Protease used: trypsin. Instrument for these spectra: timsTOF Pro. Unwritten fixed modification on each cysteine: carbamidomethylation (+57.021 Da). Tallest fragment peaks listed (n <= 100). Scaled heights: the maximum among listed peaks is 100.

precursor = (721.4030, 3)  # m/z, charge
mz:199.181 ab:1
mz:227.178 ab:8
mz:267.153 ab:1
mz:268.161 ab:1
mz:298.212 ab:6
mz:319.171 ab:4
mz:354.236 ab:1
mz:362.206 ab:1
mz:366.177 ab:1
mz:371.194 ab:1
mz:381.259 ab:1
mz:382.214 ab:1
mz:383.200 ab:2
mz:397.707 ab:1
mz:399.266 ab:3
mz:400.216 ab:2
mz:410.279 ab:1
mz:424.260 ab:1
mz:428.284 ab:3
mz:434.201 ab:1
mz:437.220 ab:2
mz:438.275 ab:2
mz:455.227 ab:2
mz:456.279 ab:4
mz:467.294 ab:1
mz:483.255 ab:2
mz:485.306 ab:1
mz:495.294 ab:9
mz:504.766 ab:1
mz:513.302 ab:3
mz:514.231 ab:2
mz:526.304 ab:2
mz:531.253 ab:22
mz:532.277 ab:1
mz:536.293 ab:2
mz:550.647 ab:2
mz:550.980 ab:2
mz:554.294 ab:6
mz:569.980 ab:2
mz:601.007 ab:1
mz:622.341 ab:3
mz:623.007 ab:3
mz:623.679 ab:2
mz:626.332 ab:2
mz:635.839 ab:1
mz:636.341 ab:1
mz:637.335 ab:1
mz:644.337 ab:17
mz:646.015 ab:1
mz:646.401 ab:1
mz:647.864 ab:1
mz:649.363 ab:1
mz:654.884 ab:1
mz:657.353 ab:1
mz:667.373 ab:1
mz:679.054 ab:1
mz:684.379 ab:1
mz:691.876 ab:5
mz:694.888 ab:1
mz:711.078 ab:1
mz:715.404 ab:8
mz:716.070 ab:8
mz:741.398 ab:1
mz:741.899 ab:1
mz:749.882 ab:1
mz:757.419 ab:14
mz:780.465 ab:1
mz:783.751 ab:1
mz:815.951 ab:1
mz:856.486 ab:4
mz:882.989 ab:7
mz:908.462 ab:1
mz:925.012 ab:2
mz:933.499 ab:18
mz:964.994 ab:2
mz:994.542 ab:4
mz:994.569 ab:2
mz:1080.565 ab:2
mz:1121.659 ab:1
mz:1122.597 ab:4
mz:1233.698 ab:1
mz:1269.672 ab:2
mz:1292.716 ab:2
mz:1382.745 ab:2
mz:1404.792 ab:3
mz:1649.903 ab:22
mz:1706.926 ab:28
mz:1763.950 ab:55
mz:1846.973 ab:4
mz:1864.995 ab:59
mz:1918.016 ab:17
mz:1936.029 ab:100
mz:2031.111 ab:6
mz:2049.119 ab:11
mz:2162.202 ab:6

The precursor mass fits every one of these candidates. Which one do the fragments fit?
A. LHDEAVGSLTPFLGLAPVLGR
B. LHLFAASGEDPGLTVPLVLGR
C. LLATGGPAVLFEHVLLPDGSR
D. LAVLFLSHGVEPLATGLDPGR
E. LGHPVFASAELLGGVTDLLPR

LLATGGPAVLFEHVLLPDGSR, option C.

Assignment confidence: secure, 99%
Peak labels: {"319.171": "y3", "434.201": "y4", "531.253": "y5", "644.337": "y6", "757.419": "y7", "856.486": "y8", "1122.597": "y10", "1269.672": "y11", "1382.745": "y12", "691.876": "y12^2", "741.398": "y13^2", "1649.903": "y15", "1706.926": "y16", "1763.950": "y17", "1864.995": "y18", "1936.029": "y19", "646.015": "y19^3", "2049.119": "y20", "227.178": "b2", "298.212": "b3", "399.266": "b4", "456.279": "b5", "513.302": "b6", "780.465": "b9", "994.542": "b20^2", "514.231": "y5-17", "626.332": "y6-18", "1846.973": "y18-18", "1918.016": "y19-18", "2031.111": "y20-18", "438.275": "b5-18", "495.294": "b6-18", "199.181": "a2", "428.284": "a5", "485.306": "a6", "715.404": "precursor-18^3", "2162.202": "precursor", "366.177": "internal EHV", "741.899": "y13^2 iso1"}